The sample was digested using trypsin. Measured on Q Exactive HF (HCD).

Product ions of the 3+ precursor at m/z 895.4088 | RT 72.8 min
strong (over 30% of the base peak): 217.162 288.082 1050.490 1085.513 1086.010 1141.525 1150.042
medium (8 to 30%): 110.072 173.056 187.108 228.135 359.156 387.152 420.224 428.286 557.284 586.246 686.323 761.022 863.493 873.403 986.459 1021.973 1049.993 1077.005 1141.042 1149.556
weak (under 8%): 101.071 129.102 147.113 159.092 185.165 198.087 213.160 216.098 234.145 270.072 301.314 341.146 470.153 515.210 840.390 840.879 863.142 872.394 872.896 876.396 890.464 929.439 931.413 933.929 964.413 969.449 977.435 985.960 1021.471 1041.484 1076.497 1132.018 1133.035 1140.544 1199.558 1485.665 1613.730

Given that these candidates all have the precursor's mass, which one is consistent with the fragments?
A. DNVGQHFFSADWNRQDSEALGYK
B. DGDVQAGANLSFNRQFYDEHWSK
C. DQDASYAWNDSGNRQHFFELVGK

B. Ion matches (b and y): 3 for A, 16 for B and 1 for C.

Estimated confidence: 99%
Peak annotations: 288.082 b3 | 1050.490 y17(2+) 13C | 1085.513 y18(2+) | 1049.993 y17(2+) | 359.156 a4 | 387.152 b4 | 420.224 y3 | 686.323 y5 | 173.056 b2 | 110.072 imm(H) | 986.459 y15(2+) 13C | 1021.973 y16(2+) 13C | 1077.005 y18-NH3(2+) | 557.284 y4 | 228.135 int VQ | 873.403 y13(2+) 13C2 | 586.246 b6 | 147.113 y1 | 872.896 y13(2+) 13C | 985.960 y15(2+) | 515.210 b5 | 270.072 b3-H2O | 1041.484 y17-NH3(2+) | 129.102 y1-H2O | 1021.471 y16(2+) | 872.394 y13(2+) | 1076.497 y18-H2O(2+) | 101.071 imm(Q) | 933.929 b17-NH3(2+) | 1140.544 y19-H2O(2+) | 234.145 y2 | 977.435 y15-NH3(2+) | 964.413 y7 | 159.092 imm(W)